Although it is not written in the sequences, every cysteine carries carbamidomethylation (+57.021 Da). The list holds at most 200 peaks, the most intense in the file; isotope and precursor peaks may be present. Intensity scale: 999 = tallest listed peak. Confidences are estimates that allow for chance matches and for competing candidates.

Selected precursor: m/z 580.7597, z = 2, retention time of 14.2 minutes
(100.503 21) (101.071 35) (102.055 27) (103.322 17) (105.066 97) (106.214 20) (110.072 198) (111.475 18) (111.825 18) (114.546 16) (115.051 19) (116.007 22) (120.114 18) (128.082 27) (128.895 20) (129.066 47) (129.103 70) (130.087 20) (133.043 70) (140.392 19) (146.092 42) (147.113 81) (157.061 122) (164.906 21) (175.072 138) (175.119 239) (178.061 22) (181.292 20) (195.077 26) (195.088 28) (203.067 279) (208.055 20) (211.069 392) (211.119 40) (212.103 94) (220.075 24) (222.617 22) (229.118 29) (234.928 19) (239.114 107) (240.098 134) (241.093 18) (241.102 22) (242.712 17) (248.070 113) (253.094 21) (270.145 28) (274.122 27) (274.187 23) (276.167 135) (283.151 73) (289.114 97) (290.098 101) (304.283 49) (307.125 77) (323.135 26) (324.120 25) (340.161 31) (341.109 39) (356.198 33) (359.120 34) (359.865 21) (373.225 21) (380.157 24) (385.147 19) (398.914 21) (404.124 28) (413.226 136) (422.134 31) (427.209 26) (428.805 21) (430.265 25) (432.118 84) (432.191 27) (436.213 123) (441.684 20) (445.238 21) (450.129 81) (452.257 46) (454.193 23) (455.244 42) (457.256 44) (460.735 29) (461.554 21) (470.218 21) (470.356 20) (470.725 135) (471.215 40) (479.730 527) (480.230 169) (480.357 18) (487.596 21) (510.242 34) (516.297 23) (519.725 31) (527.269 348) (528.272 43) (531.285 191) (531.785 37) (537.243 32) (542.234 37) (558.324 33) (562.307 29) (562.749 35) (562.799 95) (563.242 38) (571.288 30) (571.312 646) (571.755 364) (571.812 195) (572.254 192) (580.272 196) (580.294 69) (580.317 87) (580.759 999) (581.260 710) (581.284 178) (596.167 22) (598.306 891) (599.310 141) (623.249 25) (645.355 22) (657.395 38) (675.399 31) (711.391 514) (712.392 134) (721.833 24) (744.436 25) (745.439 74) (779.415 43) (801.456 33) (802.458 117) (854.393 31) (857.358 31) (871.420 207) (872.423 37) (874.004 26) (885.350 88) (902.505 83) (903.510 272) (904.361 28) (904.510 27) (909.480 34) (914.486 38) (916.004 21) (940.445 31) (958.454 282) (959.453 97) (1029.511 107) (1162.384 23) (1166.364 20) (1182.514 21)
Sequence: SDSCLANHTR
Conf.: 0.99
Mods: only the fixed ones
Theoretical neutral mass: 1159.5040 Da
Precursor mass error: +0.7 ppm
Share of listed intensity explained: 58%
Bonds covered: 9 of 9
Protein match: Zinc finger protein 816 (ZNF816, Q0VGE8)
Measured neutral mass: 1159.505 Da
Peak annotations:
110.07 → imm. H
133.04 → imm. C(cam)
175.07 → a2
175.12 → y1
203.07 → b2
211.12 → internal HT-CO
220.08 → internal SC-CO
239.11 → internal HT
248.07 → internal SC
274.12 → internal CL
276.17 → y2
290.10 → b3
356.20 → y6(2+)
413.23 → y3
422.13 → a4
427.21 → y7-H2O(2+)
432.12 → b4-H2O
432.19 → internal SCLA
436.21 → y7(2+)
450.13 → b4
470.73 → y8-H2O(2+)
471.22 → y8-NH3(2+)
479.73 → y8(2+)
480.23 → y8(2+) 13C
510.24 → y4-NH3
527.27 → y4
528.27 → y4 13C
537.24 → y9(2+)
571.76 → precursor-H2O(2+)
572.25 → precursor-H2O(2+) 13C
580.76 → precursor(2+)
581.26 → precursor(2+) 13C
598.31 → y5
599.31 → y5 13C
711.39 → y6
712.39 → y6 13C
854.39 → y7-NH3
857.36 → a8
871.42 → y7
872.42 → y7 13C
885.35 → b8
940.45 → y8-H2O
958.45 → y8
959.45 → y8 13C

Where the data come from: The material is from Homo sapiens. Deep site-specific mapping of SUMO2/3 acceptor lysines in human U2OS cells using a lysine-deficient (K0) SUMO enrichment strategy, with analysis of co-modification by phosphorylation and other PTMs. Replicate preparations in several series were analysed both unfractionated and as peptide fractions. Proteolysis: trypsin. Fragmentation = HCD.